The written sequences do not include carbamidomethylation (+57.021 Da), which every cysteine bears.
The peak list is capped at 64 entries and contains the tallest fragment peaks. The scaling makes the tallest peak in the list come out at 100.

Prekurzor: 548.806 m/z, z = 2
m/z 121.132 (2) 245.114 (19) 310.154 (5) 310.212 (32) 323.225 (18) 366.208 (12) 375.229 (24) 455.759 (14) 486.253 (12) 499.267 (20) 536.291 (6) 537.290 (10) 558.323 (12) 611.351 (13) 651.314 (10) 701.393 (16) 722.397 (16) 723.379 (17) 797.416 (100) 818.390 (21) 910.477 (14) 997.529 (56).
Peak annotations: 375.229 (y3) | 611.351 (y5) | 797.416 (y7) | 455.759 (y8 2+) | 997.529 (y9) | 499.267 (y9 2+) | 486.253 (b5) | 722.397 (b7) | 245.114 (y2-NH3)
Top candidate: VSLADVHLDK
Estimated probability: 0.99
Other contenders: none close
Formula: C48H81N13O16
Bonds covered: 5 of 9
Protein match: Uncharacterized protein (CHLRE_06g254600v5, A0A2K3DM91)
Precursor neutral mass: 1095.597 Da
Order not shown by the fragments: A4-D5, V6-H7, L8-K10

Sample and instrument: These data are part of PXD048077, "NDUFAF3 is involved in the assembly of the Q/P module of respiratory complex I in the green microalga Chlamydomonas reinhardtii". The sample was taken from Chlamydomonas reinhardtii. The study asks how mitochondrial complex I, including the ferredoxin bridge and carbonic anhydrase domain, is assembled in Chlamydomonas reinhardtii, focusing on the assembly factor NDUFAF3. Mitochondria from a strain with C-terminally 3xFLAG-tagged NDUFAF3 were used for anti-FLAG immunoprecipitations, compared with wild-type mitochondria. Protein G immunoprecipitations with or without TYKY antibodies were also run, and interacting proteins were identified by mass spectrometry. Sample conditions: material: purified mitochondria; extract: immunoprecipitation eluate. Proteins were subjected to digestion with trypsin. The instrument used was Q Exactive.